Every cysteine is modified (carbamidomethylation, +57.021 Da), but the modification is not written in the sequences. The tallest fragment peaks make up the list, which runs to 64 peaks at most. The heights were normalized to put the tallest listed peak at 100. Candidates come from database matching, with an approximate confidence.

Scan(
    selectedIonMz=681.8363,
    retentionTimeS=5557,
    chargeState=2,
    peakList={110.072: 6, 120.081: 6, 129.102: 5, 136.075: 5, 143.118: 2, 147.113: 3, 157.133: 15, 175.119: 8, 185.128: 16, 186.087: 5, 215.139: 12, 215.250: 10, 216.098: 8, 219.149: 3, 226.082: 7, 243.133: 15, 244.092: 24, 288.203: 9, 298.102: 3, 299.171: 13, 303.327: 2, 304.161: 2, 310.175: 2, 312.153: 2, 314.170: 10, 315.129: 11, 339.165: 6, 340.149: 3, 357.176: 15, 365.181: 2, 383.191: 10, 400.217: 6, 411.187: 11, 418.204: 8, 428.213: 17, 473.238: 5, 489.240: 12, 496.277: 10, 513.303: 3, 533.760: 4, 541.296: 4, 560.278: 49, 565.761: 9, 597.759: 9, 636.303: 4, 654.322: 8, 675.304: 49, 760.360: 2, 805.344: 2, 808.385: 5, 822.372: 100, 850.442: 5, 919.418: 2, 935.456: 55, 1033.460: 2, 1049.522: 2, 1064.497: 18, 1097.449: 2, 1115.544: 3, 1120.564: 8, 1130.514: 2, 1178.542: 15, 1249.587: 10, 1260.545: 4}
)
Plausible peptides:
1) LANELFDAANER - almost certain, 99%
Calculated mass: 1361.6575 Da
Mass error: +0.4 ppm
Bond coverage: 11 of 11
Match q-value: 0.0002
Source protein: Small ribosomal subunit protein uS7 (rpsG, B9L7J9)
Location: 119-130
Precursor neutral mass: 1361.658 Da
Assigned peaks:
y7 822.372
y8 935.456
y6 675.304
y5 560.278
internal NE 244.092
y9 1064.497
b4 428.213
b2 185.128
internal EL 243.133
y10 1178.542
a2 157.133
internal NEL 357.176
b3 299.171
y4 489.240
internal EL-28 215.139
internal ANE 315.129
b4-17 411.187
y11 1249.587
y1 175.119
internal NE-28 216.098
y3 418.204
internal NE-18 226.082
internal NEL-18 339.165
a4 400.217
Imm-F 120.081
internal AN 186.087
b5 541.296
a5 513.303
y2 304.161
y7-17 805.344

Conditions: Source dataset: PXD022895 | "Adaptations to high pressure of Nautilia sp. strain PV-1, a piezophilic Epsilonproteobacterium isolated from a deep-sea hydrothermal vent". The sample was taken from Nautilia sp. PV-1. Recorded for this sample: strain: PV-1; material: cells; genome: NZ_CP026530. The digest was prepared with trypsin. Spectra were acquired on Q Exactive HF.